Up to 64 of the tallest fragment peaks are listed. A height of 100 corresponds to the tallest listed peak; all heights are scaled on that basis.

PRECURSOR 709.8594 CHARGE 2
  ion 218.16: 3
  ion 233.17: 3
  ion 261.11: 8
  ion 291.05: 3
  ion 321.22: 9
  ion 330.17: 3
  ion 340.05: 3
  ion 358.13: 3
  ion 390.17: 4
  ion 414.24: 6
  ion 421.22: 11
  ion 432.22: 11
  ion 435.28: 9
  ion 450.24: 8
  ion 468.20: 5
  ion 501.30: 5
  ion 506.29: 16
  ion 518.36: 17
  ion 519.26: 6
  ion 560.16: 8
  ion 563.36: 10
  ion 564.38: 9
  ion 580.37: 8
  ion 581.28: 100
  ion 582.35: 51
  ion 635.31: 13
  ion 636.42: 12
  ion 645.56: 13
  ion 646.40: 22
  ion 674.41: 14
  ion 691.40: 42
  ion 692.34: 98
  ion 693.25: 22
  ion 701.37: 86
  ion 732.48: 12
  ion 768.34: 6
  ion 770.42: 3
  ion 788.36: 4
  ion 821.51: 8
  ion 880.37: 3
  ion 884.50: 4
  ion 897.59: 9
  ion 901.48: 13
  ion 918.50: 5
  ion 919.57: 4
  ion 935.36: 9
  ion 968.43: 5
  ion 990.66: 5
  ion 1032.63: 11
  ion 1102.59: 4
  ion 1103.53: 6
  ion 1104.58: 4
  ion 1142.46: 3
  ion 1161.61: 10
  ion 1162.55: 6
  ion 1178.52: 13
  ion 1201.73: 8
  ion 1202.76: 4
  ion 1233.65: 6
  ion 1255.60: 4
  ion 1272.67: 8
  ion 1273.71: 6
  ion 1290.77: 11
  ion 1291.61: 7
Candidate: KEENE(+57.02)TISNVAK (90%)
Modifications: carbamidomethylation on E5; Elemental formula: C58H99N17O24; Calculated mass: 1417.7049 Da; Error: -0.5 ppm; Matched intensity: 29%; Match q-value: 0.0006; Source protein: Transcription regulatory protein SNF2 (SNF2, P22082); Organism: Saccharomyces cerevisiae; Measured neutral mass: 1417.704 Da; Order taken from the database: S8-N9, A11-K12
Assignments:
581.28  y10++
518.36  y5
901.48  b7
732.48  y7
1290.77  y11
1032.63  y9
1161.61  y10
1201.73  b10
1291.61  y11 isotope
519.26  y5 isotope
1162.55  y10 isotope
414.24  y4-NH3
918.50  y8
1102.59  b9
1255.60  b11-NH3
884.50  b7-NH3
1202.76  b10 isotope
919.57  y8 isotope
788.36  b6
218.16  y2
770.42  b6-H2O

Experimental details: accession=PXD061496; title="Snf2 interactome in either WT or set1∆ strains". Material from Saccharomyces cerevisiae was analysed. The study asks whether the histone H3K4 methyltransferase complex SET1C/COMPASS interacts with and methylates the SWI/SNF remodeler subunit Snf2 in vivo. GFP-tagged Snf2 was affinity-purified with GFP nanobodies from wild-type and set1 deletion yeast strains (three biological replicates each, plus untagged controls), and co-purifying proteins and modifications were identified by LC-MS/MS. Snf2-GFP nanobody pull-downs; proteins stacked in NuPAGE gel, in-gel trypsin digestion. Recorded for this sample: material: Snf2-GFP affinity purification; extract: GFP nanobody pull-down, in-gel trypsin digest. The proteins were cleaved with trypsin. Source instrument: Orbitrap Fusion. Expect fragment mass errors of up to 0.5 m/z.